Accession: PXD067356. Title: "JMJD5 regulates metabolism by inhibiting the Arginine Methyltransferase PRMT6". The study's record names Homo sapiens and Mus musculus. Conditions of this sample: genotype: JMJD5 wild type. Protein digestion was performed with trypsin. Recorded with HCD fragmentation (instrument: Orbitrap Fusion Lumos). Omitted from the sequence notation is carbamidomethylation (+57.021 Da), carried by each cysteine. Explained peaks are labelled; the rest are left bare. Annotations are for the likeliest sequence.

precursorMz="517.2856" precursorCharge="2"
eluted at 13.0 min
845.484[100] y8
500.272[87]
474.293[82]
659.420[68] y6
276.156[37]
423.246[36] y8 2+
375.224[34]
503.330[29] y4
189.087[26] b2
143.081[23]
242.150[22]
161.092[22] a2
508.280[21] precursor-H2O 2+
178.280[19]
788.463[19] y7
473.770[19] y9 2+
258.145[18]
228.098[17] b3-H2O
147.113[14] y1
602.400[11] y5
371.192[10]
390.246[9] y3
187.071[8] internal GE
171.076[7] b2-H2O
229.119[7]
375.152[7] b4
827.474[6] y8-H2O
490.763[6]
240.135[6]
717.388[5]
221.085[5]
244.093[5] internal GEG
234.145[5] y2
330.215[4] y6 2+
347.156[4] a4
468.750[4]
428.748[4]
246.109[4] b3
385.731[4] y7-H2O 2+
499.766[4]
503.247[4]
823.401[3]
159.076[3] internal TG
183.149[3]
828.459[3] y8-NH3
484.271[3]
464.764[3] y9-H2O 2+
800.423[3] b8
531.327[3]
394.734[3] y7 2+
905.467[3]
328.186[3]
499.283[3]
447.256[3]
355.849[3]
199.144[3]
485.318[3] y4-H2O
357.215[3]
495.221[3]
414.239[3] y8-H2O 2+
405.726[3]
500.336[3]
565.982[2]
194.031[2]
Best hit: STGEGVIRSK - 99%
Cleavages seen: 9 of 9
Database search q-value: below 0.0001
Protein match: Calsyntenin-1 (CLSTN1, O94985)
Position in protein: 104-113
Observed mass: 1032.557 Da
Stretches of unproven order: none